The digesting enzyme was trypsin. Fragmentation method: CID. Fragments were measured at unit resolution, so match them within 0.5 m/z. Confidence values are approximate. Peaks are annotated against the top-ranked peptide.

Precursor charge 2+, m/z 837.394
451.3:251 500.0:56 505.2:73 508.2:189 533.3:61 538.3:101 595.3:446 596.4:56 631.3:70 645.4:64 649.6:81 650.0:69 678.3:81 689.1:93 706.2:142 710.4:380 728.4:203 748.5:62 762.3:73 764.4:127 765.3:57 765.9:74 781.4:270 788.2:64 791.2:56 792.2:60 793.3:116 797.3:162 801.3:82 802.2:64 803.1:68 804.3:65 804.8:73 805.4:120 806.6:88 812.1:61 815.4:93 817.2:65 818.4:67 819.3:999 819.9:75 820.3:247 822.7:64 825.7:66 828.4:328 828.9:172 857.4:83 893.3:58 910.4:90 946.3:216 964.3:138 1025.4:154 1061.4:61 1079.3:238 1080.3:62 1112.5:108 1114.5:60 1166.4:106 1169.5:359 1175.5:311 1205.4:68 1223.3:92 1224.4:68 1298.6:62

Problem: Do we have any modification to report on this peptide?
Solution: Yes. To be listed: a TMTpro tag on K13.

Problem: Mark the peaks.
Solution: 451.3: y(1), 538.3: y(2), 595.3: y(3), 710.4: y(4), 781.4: y(5), 910.4: y(6), 1025.4: y(7), 1112.5: y(8), 1169.5: y(9), 1298.6: y(10), 706.2: y(11)^2+, 505.2: b(4), 893.3: b(8), 964.3: b(9), 1079.3: b(10), 1223.3: b(12), 631.3: b(6)-H2O, 946.3: b(9)-H2O, 1061.4: b(10)-H2O, 1205.4: b(12)-H2O, 764.4: y(5)-NH3 or b(7), 828.4: precursor-H2O^2+, 596.4: y(3) isotope, 1080.3: b(10) isotope, 1224.4: b(12) isotope

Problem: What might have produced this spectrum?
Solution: FDIEGSDEADGSK[TMTpro] 0.99